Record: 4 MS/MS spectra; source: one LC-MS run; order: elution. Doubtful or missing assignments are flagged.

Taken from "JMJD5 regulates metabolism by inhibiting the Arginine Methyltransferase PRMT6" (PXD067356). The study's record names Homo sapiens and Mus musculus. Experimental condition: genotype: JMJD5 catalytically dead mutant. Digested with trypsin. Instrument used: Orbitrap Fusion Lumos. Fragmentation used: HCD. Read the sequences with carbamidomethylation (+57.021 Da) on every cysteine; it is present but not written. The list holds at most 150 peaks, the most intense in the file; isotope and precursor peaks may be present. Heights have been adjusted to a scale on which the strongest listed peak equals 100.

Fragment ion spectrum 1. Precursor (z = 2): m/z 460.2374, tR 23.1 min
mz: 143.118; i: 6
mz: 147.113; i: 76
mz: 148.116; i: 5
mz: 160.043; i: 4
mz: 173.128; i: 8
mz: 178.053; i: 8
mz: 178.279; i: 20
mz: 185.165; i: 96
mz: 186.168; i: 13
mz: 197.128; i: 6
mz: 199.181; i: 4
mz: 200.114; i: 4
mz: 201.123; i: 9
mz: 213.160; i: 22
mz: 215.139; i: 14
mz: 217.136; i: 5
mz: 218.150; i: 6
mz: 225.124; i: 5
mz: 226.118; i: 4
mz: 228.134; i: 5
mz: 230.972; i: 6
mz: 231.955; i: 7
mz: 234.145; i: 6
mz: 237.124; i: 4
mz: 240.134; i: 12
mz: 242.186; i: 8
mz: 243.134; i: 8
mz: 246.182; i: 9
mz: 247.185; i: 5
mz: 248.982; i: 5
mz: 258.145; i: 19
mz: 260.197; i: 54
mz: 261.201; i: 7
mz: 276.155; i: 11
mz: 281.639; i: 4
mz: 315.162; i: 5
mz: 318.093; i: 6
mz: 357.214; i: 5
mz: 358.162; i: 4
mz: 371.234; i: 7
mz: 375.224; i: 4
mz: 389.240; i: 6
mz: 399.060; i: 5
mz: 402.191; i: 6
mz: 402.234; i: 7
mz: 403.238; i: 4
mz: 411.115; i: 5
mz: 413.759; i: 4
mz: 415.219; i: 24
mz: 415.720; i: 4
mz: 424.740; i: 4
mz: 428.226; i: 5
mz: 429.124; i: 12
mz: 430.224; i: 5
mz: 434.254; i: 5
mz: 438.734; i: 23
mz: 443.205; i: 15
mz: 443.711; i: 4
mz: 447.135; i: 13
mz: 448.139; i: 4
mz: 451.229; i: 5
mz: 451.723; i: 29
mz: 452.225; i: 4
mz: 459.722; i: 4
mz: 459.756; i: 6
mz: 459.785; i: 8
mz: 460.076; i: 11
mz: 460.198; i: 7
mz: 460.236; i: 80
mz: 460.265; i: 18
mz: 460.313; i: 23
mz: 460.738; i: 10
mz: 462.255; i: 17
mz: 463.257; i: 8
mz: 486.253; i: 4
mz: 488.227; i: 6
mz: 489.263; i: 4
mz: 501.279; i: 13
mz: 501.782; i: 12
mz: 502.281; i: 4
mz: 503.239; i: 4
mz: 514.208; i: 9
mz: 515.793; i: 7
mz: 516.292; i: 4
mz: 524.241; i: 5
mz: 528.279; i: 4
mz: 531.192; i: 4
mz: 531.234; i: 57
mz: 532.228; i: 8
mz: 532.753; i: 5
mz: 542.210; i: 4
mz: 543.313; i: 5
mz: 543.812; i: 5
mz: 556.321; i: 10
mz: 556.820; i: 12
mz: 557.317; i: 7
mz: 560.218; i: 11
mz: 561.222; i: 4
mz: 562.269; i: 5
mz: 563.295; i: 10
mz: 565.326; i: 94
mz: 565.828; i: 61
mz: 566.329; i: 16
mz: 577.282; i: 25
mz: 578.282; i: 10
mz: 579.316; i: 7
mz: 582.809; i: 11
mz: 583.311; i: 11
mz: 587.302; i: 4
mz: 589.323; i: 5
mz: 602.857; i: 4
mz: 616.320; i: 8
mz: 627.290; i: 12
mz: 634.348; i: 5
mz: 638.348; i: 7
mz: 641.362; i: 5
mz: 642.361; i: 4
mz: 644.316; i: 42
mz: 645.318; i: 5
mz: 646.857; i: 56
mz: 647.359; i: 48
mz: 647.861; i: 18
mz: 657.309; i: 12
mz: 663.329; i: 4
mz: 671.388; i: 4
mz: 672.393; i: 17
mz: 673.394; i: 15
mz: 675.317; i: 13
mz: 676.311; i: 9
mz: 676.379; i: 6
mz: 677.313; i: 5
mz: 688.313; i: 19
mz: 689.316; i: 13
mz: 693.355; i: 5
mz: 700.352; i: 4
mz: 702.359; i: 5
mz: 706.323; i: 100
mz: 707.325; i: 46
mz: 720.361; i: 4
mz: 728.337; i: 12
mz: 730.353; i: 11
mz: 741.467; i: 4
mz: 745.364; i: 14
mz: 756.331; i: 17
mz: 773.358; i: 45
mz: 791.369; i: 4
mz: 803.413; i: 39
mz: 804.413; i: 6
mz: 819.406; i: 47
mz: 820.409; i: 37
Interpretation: [Carbamyl]-RMAELEK [85%]
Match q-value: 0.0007
Residues whose order the peaks leave open: none
Fragment matches: 147.113: y1, 148.116: y1 iso1, 200.114: b1, 258.145: y2-H2O, 276.155: y2, 389.240: y3, 402.191: b3, 451.229: prec-H2O²⁺, 451.723: prec-NH3²⁺, 452.225: prec-NH3²⁺ iso1, 460.236: prec²⁺, 460.738: prec²⁺ iso1, 503.239: a4, 514.208: b4-NH3, 531.234: b4, 589.323: y5, 616.320: a5, 627.290: b5-NH3, 644.316: b5, 645.318: b5 iso1, 720.361: y6, 745.364: a6, 756.331: b6-NH3, 773.358: b6

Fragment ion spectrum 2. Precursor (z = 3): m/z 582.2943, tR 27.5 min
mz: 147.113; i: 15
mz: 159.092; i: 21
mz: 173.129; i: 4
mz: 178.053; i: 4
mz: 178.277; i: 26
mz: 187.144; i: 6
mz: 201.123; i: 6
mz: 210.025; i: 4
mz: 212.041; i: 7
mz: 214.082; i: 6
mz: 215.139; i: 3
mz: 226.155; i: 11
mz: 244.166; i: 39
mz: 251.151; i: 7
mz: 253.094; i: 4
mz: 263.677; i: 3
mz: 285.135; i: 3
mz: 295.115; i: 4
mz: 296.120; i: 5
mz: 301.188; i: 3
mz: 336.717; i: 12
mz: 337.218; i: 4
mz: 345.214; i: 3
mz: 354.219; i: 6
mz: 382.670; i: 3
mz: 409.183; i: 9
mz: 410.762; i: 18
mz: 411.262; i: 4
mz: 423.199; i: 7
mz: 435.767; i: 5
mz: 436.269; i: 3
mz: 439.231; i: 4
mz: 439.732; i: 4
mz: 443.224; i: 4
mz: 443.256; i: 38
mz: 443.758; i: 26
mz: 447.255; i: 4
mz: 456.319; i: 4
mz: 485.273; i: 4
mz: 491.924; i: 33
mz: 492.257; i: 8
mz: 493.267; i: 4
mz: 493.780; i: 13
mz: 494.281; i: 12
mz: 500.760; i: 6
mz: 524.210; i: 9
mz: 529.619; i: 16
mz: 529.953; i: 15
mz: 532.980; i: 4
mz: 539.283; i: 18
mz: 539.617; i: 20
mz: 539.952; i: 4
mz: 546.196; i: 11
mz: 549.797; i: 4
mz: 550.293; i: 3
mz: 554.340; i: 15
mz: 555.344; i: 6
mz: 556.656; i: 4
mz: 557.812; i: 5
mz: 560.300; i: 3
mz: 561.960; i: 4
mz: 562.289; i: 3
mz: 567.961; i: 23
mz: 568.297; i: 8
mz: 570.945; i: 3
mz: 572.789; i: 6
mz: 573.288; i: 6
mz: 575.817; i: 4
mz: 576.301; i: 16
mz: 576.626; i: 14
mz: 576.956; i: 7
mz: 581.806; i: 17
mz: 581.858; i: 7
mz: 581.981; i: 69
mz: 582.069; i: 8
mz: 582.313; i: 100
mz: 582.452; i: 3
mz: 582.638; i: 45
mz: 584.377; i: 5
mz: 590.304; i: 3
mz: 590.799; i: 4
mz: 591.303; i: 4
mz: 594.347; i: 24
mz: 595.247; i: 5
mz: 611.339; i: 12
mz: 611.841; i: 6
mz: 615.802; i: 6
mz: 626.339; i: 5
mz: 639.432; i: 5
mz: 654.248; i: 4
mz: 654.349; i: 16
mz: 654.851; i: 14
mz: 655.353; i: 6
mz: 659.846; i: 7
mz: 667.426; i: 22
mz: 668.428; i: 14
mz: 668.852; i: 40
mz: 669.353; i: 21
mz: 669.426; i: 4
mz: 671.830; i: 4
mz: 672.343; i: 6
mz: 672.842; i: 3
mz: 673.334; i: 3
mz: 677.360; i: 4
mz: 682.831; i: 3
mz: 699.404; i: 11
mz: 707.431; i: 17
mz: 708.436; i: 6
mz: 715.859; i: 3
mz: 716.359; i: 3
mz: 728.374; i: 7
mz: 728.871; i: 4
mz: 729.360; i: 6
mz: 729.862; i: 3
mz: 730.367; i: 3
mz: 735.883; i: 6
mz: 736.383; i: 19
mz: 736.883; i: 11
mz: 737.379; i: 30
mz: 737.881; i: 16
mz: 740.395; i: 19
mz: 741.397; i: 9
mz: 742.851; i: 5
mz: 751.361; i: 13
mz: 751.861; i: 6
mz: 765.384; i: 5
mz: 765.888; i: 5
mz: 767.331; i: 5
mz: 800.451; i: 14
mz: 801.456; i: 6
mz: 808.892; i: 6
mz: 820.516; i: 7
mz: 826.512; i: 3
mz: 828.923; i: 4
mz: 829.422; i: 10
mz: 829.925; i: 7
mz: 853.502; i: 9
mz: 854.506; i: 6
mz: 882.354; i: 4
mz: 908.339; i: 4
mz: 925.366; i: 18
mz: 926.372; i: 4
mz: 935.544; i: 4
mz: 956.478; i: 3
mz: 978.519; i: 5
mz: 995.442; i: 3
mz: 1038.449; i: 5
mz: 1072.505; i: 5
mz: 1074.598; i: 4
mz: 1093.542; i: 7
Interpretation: [Carbamyl]-DLHDANTDLIGRHPK [75%]
Fragment matches: 147.113: y1, 226.155: y2-H2O, 244.166: y2, 354.219: y6²⁺, 409.183: b3, 410.762: y7²⁺, 411.262: y7²⁺ iso1, 491.924: y13³⁺, 492.257: y13³⁺ iso1, 524.210: b4, 529.619: y14³⁺, 529.953: y14³⁺ iso1, 575.817: y10²⁺, 576.626: prec-NH3³⁺, 576.956: prec-NH3³⁺ iso1, 594.347: y5, 595.247: b5, 611.339: y11²⁺, 611.841: y11²⁺ iso1, 659.846: y12-H2O²⁺, 668.852: y12²⁺, 669.353: y12²⁺ iso1, 682.831: b12²⁺, 707.431: y6, 708.436: y6 iso1, 728.374: y13-H2O²⁺, 728.871: y13-H2O²⁺ iso1, 737.379: y13²⁺, 737.881: y13²⁺ iso1, 742.851: b13-NH3²⁺, 751.361: b13²⁺, 751.861: b13²⁺ iso1, 820.516: y7, 908.339: b8-NH3, 925.366: b8, 926.372: b8 iso1, 935.544: y8, 1038.449: b9

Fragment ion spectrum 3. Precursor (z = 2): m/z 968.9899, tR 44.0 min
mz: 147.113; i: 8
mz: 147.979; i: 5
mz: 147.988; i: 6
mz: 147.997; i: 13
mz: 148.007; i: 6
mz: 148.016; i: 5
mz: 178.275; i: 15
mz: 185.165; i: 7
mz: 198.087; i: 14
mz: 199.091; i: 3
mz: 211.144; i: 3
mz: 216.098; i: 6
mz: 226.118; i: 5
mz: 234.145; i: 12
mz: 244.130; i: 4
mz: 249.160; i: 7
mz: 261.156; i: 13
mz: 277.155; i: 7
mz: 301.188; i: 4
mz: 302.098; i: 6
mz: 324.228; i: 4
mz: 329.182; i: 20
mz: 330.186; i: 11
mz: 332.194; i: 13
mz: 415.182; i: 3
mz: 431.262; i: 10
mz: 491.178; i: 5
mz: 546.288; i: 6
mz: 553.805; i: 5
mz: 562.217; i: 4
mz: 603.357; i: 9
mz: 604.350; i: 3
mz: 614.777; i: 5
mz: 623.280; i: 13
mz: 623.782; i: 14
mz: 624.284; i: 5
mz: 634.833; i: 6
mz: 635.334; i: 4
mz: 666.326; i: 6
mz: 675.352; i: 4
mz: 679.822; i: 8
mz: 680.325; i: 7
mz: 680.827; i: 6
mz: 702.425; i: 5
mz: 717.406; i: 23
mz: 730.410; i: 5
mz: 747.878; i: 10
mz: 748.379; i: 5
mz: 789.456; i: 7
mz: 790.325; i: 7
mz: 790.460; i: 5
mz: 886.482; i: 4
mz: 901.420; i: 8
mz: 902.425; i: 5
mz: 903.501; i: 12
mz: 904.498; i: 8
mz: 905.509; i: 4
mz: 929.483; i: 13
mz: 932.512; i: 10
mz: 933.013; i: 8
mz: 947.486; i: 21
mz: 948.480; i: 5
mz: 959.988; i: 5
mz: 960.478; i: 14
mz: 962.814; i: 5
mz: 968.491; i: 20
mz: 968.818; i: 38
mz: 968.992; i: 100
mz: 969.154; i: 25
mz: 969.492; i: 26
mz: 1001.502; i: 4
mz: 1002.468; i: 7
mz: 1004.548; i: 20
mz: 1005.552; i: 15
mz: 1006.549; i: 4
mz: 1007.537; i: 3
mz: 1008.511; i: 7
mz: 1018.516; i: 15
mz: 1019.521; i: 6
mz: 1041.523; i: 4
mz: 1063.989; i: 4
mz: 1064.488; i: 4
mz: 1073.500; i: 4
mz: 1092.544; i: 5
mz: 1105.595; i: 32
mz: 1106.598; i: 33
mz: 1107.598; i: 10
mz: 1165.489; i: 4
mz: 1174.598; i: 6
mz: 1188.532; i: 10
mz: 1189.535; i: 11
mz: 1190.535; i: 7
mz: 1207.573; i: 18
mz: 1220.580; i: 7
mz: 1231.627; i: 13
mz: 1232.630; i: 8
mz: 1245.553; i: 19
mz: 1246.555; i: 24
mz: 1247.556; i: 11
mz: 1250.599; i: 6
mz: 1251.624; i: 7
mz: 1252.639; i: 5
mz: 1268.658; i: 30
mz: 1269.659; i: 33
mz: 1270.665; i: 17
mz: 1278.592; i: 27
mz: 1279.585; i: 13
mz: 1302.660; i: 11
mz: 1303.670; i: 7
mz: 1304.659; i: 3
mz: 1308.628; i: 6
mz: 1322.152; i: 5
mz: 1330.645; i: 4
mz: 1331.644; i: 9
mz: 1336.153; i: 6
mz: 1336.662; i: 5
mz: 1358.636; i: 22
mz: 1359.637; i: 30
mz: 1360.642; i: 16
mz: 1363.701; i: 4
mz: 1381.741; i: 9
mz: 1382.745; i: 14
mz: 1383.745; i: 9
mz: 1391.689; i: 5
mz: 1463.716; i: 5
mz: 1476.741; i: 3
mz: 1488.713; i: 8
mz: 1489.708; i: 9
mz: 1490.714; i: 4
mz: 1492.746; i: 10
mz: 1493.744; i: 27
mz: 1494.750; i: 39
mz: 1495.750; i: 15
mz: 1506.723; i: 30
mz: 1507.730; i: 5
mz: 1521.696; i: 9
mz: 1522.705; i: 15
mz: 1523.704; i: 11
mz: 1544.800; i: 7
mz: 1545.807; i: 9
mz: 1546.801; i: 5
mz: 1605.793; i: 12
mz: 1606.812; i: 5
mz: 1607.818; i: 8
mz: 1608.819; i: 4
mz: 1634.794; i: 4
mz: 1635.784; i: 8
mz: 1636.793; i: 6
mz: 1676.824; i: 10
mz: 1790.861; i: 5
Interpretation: unknown

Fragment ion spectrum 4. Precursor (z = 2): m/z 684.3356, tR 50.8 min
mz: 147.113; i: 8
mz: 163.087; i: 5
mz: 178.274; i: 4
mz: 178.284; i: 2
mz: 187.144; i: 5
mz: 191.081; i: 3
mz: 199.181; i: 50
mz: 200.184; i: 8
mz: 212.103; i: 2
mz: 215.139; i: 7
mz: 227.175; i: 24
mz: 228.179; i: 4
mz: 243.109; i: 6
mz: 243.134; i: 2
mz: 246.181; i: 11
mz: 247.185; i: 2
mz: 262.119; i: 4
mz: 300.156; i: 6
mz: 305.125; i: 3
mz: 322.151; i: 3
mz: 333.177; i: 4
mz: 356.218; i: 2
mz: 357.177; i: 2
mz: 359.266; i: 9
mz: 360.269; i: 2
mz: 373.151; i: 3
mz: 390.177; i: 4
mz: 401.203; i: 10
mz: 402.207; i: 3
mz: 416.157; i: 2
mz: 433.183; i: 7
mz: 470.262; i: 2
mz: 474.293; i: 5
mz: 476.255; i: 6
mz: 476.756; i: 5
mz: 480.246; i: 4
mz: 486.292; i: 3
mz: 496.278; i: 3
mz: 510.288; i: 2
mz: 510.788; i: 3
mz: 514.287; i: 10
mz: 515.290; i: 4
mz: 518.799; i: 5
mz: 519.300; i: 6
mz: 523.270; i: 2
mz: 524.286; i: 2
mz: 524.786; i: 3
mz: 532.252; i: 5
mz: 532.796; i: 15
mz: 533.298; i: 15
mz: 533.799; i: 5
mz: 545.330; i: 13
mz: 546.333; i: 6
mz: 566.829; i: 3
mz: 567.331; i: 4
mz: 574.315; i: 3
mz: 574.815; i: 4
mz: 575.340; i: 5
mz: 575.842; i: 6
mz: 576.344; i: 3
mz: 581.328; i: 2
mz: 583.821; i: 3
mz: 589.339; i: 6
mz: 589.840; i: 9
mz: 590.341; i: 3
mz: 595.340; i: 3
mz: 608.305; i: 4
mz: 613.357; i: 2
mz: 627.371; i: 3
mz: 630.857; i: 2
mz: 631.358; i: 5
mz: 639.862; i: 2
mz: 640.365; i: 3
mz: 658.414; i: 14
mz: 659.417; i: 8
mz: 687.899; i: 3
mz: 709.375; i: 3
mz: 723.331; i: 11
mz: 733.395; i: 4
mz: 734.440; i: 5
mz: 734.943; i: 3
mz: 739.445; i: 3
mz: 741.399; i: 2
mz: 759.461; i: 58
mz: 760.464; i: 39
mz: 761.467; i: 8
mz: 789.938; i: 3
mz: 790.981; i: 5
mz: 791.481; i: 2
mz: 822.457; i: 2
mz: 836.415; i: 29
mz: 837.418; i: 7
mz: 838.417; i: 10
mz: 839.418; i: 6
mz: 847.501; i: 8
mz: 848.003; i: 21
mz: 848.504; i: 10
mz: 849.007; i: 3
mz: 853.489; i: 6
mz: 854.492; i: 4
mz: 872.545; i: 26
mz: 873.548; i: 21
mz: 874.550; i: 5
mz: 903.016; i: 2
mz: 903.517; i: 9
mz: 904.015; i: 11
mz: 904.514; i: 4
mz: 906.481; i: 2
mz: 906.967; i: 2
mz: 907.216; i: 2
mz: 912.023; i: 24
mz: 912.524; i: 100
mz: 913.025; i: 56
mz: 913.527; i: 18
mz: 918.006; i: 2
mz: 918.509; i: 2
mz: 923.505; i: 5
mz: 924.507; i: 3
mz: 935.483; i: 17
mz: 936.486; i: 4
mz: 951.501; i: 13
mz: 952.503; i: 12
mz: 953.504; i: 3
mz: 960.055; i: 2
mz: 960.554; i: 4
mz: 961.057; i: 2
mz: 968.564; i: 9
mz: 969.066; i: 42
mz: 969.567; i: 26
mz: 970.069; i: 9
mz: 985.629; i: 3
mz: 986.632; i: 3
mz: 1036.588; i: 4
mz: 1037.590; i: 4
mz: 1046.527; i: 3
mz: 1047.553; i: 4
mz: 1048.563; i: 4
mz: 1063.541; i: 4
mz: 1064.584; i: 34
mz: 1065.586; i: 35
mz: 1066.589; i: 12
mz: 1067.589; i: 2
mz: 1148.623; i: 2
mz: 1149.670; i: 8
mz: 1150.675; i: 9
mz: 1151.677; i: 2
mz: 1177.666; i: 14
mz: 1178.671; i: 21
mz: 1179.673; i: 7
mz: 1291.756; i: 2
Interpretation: [Carbamyl]-FNQVLDQFGEK [40%]
Fragment matches: 147.113: y1, 163.087: a1, 191.081: b1, 305.125: b2, 333.177: y3, 416.157: b3-NH3, 433.183: b3, 480.246: y4, 523.270: y9-H2O²⁺, 532.252: b4, 608.305: y5, 723.331: y6, 836.415: y7, 837.418: y7 iso1, 935.483: y8, 936.486: y8 iso1, 1063.541: y9